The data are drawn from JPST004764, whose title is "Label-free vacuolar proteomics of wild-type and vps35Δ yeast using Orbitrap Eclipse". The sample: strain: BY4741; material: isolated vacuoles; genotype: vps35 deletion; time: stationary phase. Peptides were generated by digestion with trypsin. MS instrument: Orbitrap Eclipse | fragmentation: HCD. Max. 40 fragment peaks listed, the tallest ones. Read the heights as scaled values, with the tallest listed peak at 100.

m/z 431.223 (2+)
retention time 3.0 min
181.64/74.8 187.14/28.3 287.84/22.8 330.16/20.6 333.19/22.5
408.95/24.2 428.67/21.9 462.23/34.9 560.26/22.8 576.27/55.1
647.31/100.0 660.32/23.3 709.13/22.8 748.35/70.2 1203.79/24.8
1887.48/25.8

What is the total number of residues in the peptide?
A total of 8 residues.

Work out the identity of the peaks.
333.19,y3 +TGR
462.23,y4 +E
576.27,y5 +N
647.31,y6 +A
748.35,y7 +T
187.14,a2

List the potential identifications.
LTANETGR
Certainty: confident, 99%

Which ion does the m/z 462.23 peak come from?
What appears at m/z 462.23 is y4, namely the last 4 residues (ETGR), charge 1+.

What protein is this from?
Ubiquitin fusion degradation protein 1 (UFD1, P53044), residues 71 to 78.

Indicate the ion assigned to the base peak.
m/z 647.31 is identified as y6, representing the last 6 residues (ANETGR), charge 1+.